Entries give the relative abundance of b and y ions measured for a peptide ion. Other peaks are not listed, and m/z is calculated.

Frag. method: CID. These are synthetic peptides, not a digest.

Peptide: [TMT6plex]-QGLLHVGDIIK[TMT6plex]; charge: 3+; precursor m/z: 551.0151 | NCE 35
389.7423 ... 100 b5++
525.3007 ... 94 b8++
581.8427 ... 62 b9++
774.4922 ... 56 y5+
489.3598 ... 54 y2+
439.2765 ... 52 b6++
376.2757 ... 36 y1+
641.4184 ... 28 b4+
602.4438 ... 27 y3+
638.3848 ... 27 b10++
467.7872 ... 22 b7++
778.4773 ... 15 b5+
873.5607 ... 15 y6+
717.4708 ... 11 y4+
505.8134 ... 10 y7++
437.2840 ... 6 y6++
528.3343 ... 4 b3+
358.2288 ... 2 b1+
647.4082 ... 1 y10++

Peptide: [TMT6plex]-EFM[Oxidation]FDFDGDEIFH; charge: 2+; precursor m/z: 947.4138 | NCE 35
915.4120 ... 100 b5+
1177.5073 ... 13 b7+
717.3203 ... 11 y6+
1738.7509 ... 11 b12+
1591.6824 ... 9 b11+
979.4156 ... 8 y8+
800.3850 ... 6 b4+
1478.5984 ... 6 b10+
1062.4803 ... 5 b6+
1349.5558 ... 5 b9+
303.1452 ... 4 y2+
545.2719 ... 3 y4+
653.3166 ... 3 b3+
506.2812 ... 2 b2+
832.3472 ... 2 y7+
1234.5288 ... 2 b8+
416.2292 ... 1 y3+

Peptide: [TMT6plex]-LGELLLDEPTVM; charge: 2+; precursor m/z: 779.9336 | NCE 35
1112.6400 ... 100 b8+
447.2272 ... 33 y4+
868.5705 ... 33 b6+
983.5975 ... 27 b7+
691.2967 ... 20 y6+
755.4865 ... 20 b5+
576.2698 ... 7 y5+
642.4024 ... 7 b4+
804.3808 ... 7 y7+
1310.7405 ... 7 b10+

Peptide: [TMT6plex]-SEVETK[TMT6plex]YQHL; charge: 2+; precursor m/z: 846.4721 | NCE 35
780.9247 ... 100 b9++
712.3953 ... 66 b8++
674.3558 ... 17 b4+
648.3660 ... 16 b7++
1018.5883 ... 15 y6+
446.2448 ... 13 b2+
1423.7833 ... 12 b8+
1147.6309 ... 10 y7+
1246.6993 ... 10 y8+
1132.6614 ... 8 b6+
545.3132 ... 7 b3+
566.8344 ... 7 b6++
1295.7247 ... 7 b7+
560.2827 ... 5 y4+
775.4035 ... 5 b5+
917.5406 ... 5 y5+
269.1608 ... 4 y2+
317.2022 ... 3 b1+
1375.7419 ... 3 y9+
688.3746 ... 2 y9++

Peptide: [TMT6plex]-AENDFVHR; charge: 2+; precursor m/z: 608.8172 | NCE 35
659.3198 ... 100 b4+
558.3147 ... 99 y4+
905.4566 ... 32 b6+
1042.5155 ... 32 b7+
521.7614 ... 13 b7++
806.3882 ... 13 b5+
430.2499 ... 11 b2+
787.3846 ... 11 y6+
916.4272 ... 7 y7+
544.2928 ... 5 b3+
175.1190 ... 4 y1+
312.1779 ... 4 y2+
301.2073 ... 3 b1+
673.3416 ... 3 y5+
411.2463 ... 2 y3+
458.7172 ... 2 y7++

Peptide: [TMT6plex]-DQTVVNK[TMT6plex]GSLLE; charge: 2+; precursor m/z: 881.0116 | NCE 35
807.4850 ... 100 b11++
750.9429 ... 56 b10++
694.4009 ... 46 b9++
622.3741 ... 20 b7++
1088.6512 ... 18 y8+
673.3718 ... 16 b4+
989.5829 ... 16 y7+
772.4402 ... 15 b5+
650.8849 ... 13 b8++
345.1971 ... 11 b1+
574.3034 ... 11 b3+
1416.8259 ... 8 y11+
1187.7197 ... 7 y9+
473.2557 ... 6 b2+
1288.7673 ... 6 y10+
644.8873 ... 4 y10++
886.4832 ... 2 b6+
1243.7411 ... 2 b7+

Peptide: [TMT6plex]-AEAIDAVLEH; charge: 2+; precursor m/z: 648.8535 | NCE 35
1141.6302 ... 100 b9+
899.5035 ... 88 b7+
729.3980 ... 64 b5+
1012.5876 ... 62 b8+
800.4351 ... 45 b6+
568.3090 ... 33 y5+
398.2034 ... 20 y3+
285.1194 ... 15 y2+
614.3711 ... 12 b4+
430.2499 ... 7 b2+
501.2870 ... 6 b3+
497.2718 ... 4 y4+
867.4570 ... 4 y8+
301.2073 ... 3 b1+
683.3359 ... 3 y6+
434.2322 ... 2 y8++
498.7535 ... 2 y9++
796.4199 ... 2 y7+
996.4996 ... 2 y9+

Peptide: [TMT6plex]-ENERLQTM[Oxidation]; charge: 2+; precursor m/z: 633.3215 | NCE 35
602.2983 ... 100 b3+
550.7985 ... 5 b7++
500.2747 ... 2 b6++
359.2128 ... 1 b1+
907.4302 ... 1 y7+

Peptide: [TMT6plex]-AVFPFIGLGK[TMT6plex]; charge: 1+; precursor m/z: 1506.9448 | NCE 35
960.6080 ... 100 y7+
1107.6764 ... 54 y8+
961.5709 ... 33 b7+
904.5494 ... 32 b6+
1074.6549 ... 28 b8+
791.4653 ... 26 b5+
1206.7448 ... 26 y9+
547.3442 ... 24 b3+
603.4027 ... 21 y4+
1131.6764 ... 14 b9+
716.4868 ... 12 y5+
546.3813 ... 6 y3+
433.2972 ... 4 y2+
863.5552 ... 4 y6+
644.3969 ... 2 b4+

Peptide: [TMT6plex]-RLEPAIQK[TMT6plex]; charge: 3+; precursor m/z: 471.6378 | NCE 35
314.7026 ... 100 b3++
504.3343 ... 59 y2+
628.3979 ... 51 b3+
785.5082 ... 43 y5+
376.2757 ... 37 y1+
455.2896 ... 34 b6++
398.7476 ... 30 b5++
519.3189 ... 20 b7++
617.4184 ... 19 y3+
796.4879 ... 14 b5+
193.6393 ... 8 b1++
393.2578 ... 6 y5++
909.5719 ... 6 b6+
250.1813 ... 5 b2++
363.2290 ... 5 b4++
386.2713 ... 5 b1+
457.7791 ... 4 y6++
688.4555 ... 4 y4+
309.2128 ... 3 y3++
252.6708 ... 2 y2++
499.3554 ... 2 b2+
188.6415 ... 1 y1++
1037.6305 ... 1 b7+

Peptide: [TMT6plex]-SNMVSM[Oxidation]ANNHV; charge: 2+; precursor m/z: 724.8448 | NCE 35
666.3053 ... 100 b10++
661.3541 ... 26 b4+
1194.5444 ... 20 b9+
701.3035 ... 13 y6+
748.3861 ... 8 b5+
1080.5016 ... 8 b8+
562.2856 ... 7 b3+
895.4215 ... 7 b6+
255.1452 ... 6 y2+
788.3356 ... 6 y7+
966.4586 ... 6 b7+
554.2681 ... 5 y5+
369.1881 ... 4 y3+
317.2022 ... 3 b1+
444.2056 ... 3 y8++
483.2310 ... 3 y4+
509.7259 ... 3 y9++
431.2452 ... 2 b2+
566.7473 ... 2 y10++
887.4040 ... 2 y8+
1018.4445 ... 2 y9+
1132.4874 ... 2 y10+
351.1554 ... 1 y6++

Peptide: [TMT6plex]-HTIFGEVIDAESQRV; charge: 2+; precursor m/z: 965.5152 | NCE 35
689.3577 ... 100 y6+
1241.6727 ... 75 b9+
1349.6696 ... 40 y12+
906.9757 ... 36 b14++
1202.6012 ... 30 y11+
1563.8013 ... 25 y14+
914.4933 ... 24 b6+
489.2780 ... 19 y4+
581.3608 ... 18 b3+
728.4293 ... 18 b4+
917.4687 ... 18 y8+
1013.5618 ... 17 b7+
1462.7537 ... 17 y13+
1016.5371 ... 16 y9+
367.2291 ... 13 b1+
468.2768 ... 13 b2+
1126.6458 ... 13 b8+
1441.7524 ... 13 b11+
804.3846 ... 12 y7+
563.8265 ... 11 b8++
621.3400 ... 7 b9++
785.4507 ... 6 b5+
1145.5797 ... 5 y10+
618.3206 ... 4 y5+
1312.7098 ... 4 b10+
507.2845 ... 2 b7++
721.3799 ... 2 b11++
573.2935 ... 1 y10++
656.8586 ... 1 b10++
782.4043 ... 1 y14++
1656.8430 ... 1 b13+

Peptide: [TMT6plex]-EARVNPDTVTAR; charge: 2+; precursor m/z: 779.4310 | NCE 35
600.3282 ... 100 y11++
547.3198 ... 91 y5+
1011.5421 ... 87 b7+
759.3995 ... 22 y7+
1383.7429 ... 11 b11+
506.2747 ... 7 b7++
586.3510 ... 7 b3+
692.3751 ... 7 b11++
359.2128 ... 6 b1+
799.4623 ... 6 b5+
437.2249 ... 5 y8++
556.7985 ... 5 b8++
972.5109 ... 5 y9+
606.3327 ... 4 b9++
656.8566 ... 3 b10++
662.3468 ... 3 y6+
685.4194 ... 3 b4+
873.4424 ... 3 y8+
331.6770 ... 2 y6++
347.2037 ... 2 y3+
446.2722 ... 2 y4+
564.8096 ... 2 y10++
896.5151 ... 2 b6+
1199.6492 ... 2 y11+
1211.6582 ... 2 b9+
430.2499 ... 1 b2+
1312.7058 ... 1 b10+

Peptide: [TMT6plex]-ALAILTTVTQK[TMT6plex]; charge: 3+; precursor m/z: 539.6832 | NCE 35
376.2757 ... 100 y1+
605.3820 ... 93 y3+
504.3343 ... 51 y2+
510.3185 ... 15 y7++
303.1946 ... 10 y3++
453.7765 ... 10 y6++
602.3792 ... 10 y9++
704.4504 ... 10 y4+
711.4966 ... 10 b5+
812.5443 ... 10 b6+
403.2527 ... 7 y5++
485.3285 ... 7 b3+
598.4125 ... 7 b4+
301.2073 ... 5 b1+
352.7289 ... 5 y4++
414.2914 ... 5 b2+
913.5920 ... 5 b7+
1012.6604 ... 5 b8+
252.6708 ... 2 y2++
566.8606 ... 2 y8++
805.4981 ... 2 y5+